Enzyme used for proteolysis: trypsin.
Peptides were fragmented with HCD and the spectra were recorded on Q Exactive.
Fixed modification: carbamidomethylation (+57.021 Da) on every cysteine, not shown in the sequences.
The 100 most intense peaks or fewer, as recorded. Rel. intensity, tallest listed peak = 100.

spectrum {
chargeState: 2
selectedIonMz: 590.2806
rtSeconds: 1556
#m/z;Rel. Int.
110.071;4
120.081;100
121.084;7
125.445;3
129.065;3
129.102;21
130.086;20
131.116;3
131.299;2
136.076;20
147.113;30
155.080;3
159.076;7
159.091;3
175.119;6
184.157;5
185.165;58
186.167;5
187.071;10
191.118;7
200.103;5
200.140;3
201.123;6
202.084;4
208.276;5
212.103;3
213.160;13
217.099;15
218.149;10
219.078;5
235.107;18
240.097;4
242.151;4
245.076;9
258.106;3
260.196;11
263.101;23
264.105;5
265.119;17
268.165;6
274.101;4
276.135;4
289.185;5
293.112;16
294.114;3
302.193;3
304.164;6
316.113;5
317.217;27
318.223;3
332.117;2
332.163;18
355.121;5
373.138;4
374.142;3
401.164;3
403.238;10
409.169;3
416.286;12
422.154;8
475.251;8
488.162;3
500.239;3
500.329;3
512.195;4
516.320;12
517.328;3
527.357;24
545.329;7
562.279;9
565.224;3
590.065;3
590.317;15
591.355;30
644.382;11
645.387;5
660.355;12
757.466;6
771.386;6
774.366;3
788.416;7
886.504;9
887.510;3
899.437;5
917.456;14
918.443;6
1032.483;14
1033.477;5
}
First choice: FDEQDEVGLK
Conf.: 99%
Could also be: n/a
Modifications: none | Elemental formula: C51H78N12O20 | Error: +0.9 ppm | Bond coverage: 9 of 9 | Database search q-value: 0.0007 | Order taken from the database: none
Annotation: 120.081 -> imm F, 121.084 -> imm F iso1, 129.102 -> y1-H2O, 130.086 -> y1-NH3, 147.113 -> y1, 235.107 -> a2, 260.196 -> y2, 263.101 -> b2, 264.105 -> b2 iso1, 317.217 -> y3, 318.223 -> y3 iso1, 355.121 -> internal-DEQ-H2O, 373.138 -> internal-DEQ, 401.164 -> internal-DEVG, 416.286 -> y4, 488.162 -> internal-DEQD, 545.329 -> y5, 660.355 -> y6, 771.386 -> y7-NH3, 788.416 -> y7, 917.456 -> y8, 1032.483 -> y9